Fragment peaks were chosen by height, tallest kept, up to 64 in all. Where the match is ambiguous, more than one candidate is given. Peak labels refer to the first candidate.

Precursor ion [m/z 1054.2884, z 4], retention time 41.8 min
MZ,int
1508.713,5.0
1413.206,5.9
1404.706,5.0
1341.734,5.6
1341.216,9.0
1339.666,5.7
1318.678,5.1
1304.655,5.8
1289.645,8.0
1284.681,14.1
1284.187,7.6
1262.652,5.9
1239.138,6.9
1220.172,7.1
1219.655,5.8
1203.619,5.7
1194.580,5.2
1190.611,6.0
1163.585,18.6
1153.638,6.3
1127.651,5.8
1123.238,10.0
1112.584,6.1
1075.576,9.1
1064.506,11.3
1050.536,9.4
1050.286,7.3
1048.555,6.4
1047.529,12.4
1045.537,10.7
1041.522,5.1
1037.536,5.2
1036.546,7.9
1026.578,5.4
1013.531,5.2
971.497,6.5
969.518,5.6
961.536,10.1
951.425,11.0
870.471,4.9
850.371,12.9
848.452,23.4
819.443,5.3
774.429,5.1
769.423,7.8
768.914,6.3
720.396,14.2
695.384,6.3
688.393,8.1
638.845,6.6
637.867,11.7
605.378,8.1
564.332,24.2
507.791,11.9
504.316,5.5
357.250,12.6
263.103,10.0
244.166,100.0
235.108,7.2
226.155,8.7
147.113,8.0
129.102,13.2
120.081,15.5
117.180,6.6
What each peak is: y1 (147.113), y2 (244.166), y3 (357.250), y4 (504.316), y6 (720.396), y7 (848.452), y8 (961.536), y9 (1075.576), y10 (1190.611), y11 (1304.655), y24^2+ (1339.666), y25^2+ (1413.206), b2 (263.103), b9 (1064.506), b10 (1163.585), b11^2+ (638.845), b12^2+ (695.384), b13^2+ (768.914), b14^2+ (819.443), b17^2+ (969.518), b19^2+ (1048.555), b20^2+ (1112.584), b22^2+ (1219.655), b23^2+ (1284.187), y1-H2O (129.102), y2-H2O (226.155), y21-NH3^2+ (1194.580), y25-NH3^2+ (1404.706), a2 (235.108), imm F (120.081), b23^2+ M+1 (1284.681)
Best match: FDPESFRGKVLIFTTAQSAKTLELDDNDNLQDTFIPK, probability 99%
PTMs: none; Mass error: +0.6 ppm; Bond coverage: 22 of 36; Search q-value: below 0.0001; Source protein: Prepilin-type N-terminal cleavage/methylation domain-containing protein (Amuc_0394, B2UNC1); Residues: 195-231; Organism: Akkermansia muciniphila; Observed mass: 4213.124 Da; Order not fixed by the main ion series: F1-D2, P3-K9, T15-Q17, S18-A19, T21-L22, L24-D26, D32-T33

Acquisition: The sample was obtained from Akkermansia muciniphila ATCC BAA-835. Experimental condition: strain: MucT (ATCC BAA-835); material: cells; medium: basal medium; treatment: vehicle control; time: 21 h. Peptides were produced with trypsin as the protease. The mass spectrometer used was Orbitrap Exploris 480, with HCD as the fragmentation method.